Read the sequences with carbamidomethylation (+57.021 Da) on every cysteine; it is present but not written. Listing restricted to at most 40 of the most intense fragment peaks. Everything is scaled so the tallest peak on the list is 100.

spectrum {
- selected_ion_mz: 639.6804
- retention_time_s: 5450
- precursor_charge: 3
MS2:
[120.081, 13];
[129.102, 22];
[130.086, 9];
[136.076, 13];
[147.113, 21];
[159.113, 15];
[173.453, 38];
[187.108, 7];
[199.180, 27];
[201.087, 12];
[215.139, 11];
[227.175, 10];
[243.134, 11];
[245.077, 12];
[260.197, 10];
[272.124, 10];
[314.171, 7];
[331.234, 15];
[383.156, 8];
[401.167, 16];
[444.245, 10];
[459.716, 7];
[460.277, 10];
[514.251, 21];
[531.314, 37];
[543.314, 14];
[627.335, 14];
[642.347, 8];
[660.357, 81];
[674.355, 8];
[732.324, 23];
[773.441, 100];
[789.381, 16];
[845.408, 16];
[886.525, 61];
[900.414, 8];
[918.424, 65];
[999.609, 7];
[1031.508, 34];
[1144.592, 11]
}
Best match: SVKEVMDEILIEAEAIK, 99%
Modified residues: none
Calculated monoisotopic mass: 1916.0176 Da
Bond coverage: 14 of 16
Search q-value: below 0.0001
Organism: Sulfurospirillum multivorans
Precursor neutral mass: 1916.019 Da
Order not fixed by the main ion series: S1-V2, K3-E4
Fragment assignments: 129.102 (y1-18); 130.086 (y1-17); 147.113 (y1); 159.113 (a2); 187.108 (b2); 199.180 (internal IL-28); 201.087 (internal EA); 215.139 (internal EI-28); 227.175 (internal IL); 243.134 (internal EI); 245.077 (internal DE); 260.197 (y2); 272.124 (internal AEA); 314.171 (internal IEA); 331.234 (y3); 401.167 (internal EAEA); 444.245 (b4); 459.716 (b8(2+)); 460.277 (y4); 531.314 (y5); 543.314 (b5); 642.347 (y6-18); 660.357 (y6); 674.355 (b6); 773.441 (y7); 789.381 (b7); 886.525 (y8); 900.414 (b8-18); 918.424 (b8); 999.609 (y9); 1031.508 (b9); 1144.592 (b10)

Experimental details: The study covers Sulfurospirillum multivorans and Sulfurospirillum cavolei NBRC 109482. Recorded for this sample: material: cells; extract: crude extract, short SDS gel cleanup. Protein digestion was performed with trypsin. The spectra come from Orbitrap Fusion, and fragmentation was by HCD.